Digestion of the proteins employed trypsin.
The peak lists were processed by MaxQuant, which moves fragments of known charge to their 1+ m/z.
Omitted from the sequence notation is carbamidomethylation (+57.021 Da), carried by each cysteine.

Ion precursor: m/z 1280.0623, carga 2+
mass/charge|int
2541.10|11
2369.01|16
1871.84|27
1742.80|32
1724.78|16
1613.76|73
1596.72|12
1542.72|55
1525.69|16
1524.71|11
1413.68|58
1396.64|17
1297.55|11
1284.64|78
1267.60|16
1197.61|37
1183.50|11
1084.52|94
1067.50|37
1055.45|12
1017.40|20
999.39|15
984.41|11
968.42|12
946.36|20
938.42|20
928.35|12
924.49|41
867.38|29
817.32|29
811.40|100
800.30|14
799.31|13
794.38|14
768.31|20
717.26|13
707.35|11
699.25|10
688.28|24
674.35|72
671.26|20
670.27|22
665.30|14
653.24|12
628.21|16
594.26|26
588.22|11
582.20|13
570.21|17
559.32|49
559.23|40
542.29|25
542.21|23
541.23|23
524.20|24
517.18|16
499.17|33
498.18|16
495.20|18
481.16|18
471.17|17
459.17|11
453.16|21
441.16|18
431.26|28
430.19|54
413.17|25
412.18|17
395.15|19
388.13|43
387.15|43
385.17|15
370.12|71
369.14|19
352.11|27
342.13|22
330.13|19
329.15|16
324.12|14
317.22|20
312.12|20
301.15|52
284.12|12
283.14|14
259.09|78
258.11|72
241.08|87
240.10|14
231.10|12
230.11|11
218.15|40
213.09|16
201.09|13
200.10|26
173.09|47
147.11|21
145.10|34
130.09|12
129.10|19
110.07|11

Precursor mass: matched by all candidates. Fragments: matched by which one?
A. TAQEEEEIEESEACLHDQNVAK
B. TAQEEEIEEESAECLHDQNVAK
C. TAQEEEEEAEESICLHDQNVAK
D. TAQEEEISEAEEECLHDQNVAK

Answer C: TAQEEEEEAEESICLHDQNVAK.

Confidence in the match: secure
Fragment assignments: {"imm H": 110.07, "y1-H2O": 129.10, "y1-NH3": 130.09, "a2": 145.10, "y1": 147.11, "b2": 173.09, "internal AQ": 200.10, "internal EA": 201.09, "y2": 218.15, "internal QE-CO": 230.11, "internal EE-CO": 231.10, "internal QE-H2O": 240.10, "internal EE-H2O": 241.08, "internal QE": 258.11, "internal EE": 259.09, "b3-H2O": 283.14, "b3-NH3": 284.12, "b3": 301.15, "internal EEA-H2O": 312.12, "y3": 317.22, "internal AQE": 329.15, "internal EEA": 330.13, "internal QEE-H2O": 369.14, "internal EEE-H2O": 370.12, "internal QEE": 387.15, "internal EEE": 388.13, "b4-H2O": 412.18, "b4-NH3": 413.17, "b4": 430.19, "y4": 431.26, "internal EEEA": 459.17, "internal HDQN": 495.20, "internal EEEE": 517.18, "b5-H2O": 541.23, "b5-NH3": 542.21, "y5-NH3": 542.29, "b5": 559.23, "y5": 559.32, "b6-H2O": 670.27, "b6-NH3": 671.26, "y6": 674.35, "b6": 688.28, "y12²⁺": 707.35, "y7-NH3": 794.38, "b7-H2O": 799.31, "b7-NH3": 800.30, "y7": 811.40, "b7": 817.32, "y8": 924.49, "b8-H2O": 928.35, "b8": 946.36, "b9-H2O": 999.39, "b9": 1017.40, "y9-NH3": 1067.50, "y9": 1084.52, "y10": 1197.61, "y11": 1284.64, "y12": 1413.68, "y13-H2O": 1524.71, "y13-NH3": 1525.69, "y13": 1542.72, "y14-NH3": 1596.72, "y14": 1613.76, "y15-H2O": 1724.78, "y15": 1742.80, "y16": 1871.84, "y20-H2O": 2369.01}